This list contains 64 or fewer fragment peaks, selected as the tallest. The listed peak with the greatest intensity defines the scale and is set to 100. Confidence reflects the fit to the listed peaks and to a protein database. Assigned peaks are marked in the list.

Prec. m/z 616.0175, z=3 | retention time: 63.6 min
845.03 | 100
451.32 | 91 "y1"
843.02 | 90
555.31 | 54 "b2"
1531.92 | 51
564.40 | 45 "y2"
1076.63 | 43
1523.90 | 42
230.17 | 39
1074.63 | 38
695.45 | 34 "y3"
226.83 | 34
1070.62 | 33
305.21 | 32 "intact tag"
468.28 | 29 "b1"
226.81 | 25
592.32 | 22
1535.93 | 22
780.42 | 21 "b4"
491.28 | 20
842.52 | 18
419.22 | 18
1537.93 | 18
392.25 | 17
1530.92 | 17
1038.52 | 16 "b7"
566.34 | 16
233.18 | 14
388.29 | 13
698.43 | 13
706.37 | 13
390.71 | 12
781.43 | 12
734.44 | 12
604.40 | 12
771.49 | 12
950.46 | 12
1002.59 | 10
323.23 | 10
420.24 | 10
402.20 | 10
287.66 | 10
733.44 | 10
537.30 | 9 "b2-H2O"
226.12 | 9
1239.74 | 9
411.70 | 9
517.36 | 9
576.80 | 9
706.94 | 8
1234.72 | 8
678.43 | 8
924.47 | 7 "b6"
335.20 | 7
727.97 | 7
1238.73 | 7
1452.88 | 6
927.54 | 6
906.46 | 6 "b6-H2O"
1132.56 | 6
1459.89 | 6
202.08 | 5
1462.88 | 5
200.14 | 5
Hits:
- (tmtpro)-YSPQGSNIMIK(tmtpro), probability 99%
PTMs: a TMTpro tag on the N-terminus and a TMTpro tag on K11
Elemental formula: C70[13C]14H138N16[15N]4O23S
Calculated monoisotopic mass: 1845.0316 Da
Precursor mass error: -0.5 ppm
Matched intensity: 26%
Bonds covered: 8 of 10
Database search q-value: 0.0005
Stretches of unproven order: P3-Q4, G5-S6

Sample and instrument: Cleavage enzyme: trypsin. Data acquired on Orbitrap Fusion Lumos.